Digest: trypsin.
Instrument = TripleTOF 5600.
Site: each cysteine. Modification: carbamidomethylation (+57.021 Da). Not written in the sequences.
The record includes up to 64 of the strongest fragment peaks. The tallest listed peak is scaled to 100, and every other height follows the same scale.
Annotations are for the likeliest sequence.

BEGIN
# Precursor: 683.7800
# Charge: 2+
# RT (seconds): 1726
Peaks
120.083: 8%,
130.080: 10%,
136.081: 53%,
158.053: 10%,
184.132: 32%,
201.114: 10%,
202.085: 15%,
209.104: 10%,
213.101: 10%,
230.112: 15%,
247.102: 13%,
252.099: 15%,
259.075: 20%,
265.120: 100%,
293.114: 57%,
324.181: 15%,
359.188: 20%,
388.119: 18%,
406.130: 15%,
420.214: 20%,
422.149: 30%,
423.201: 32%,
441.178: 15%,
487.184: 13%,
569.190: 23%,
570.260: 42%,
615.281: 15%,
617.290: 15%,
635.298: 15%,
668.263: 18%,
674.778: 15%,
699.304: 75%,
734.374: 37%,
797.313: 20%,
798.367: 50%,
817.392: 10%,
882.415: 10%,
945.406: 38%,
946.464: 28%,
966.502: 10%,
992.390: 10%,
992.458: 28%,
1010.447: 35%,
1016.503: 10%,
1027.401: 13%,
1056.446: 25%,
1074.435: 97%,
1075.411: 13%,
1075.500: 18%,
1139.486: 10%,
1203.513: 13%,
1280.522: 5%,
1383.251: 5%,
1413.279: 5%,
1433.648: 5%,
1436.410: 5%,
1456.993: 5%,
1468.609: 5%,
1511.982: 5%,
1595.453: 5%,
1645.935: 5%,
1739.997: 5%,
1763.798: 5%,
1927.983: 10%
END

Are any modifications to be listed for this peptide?
Yep: oxidation on M4 and oxidation on M8.

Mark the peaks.
120.083  Imm-F
265.120  a2
293.114  b2
388.119  internal EEM[Oxidation]-H2O
406.130  internal EEM[Oxidation]
422.149  b3
569.190  b4
570.260  y4
668.263  b5
674.778  parent-H2O(2+)
699.304  y5
734.374  y6-CH4SO
797.313  b6
798.367  y6
945.406  y7
1010.447  y8-CH4SO
1056.446  y8-H2O
1074.435  y8
1203.513  y9

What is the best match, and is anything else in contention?
YEEM[Oxidation]VEFM[Oxidation]EK, 99%

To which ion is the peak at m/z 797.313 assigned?
The signal at m/z 797.313 is annotated b6: the first 6 residues (YEEMVE), charge 1+.

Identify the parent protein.
14-3-3-like protein GF14 nu (GRF7, Q96300), residues 21 to 30 (not unique: other genes encoding it, 15).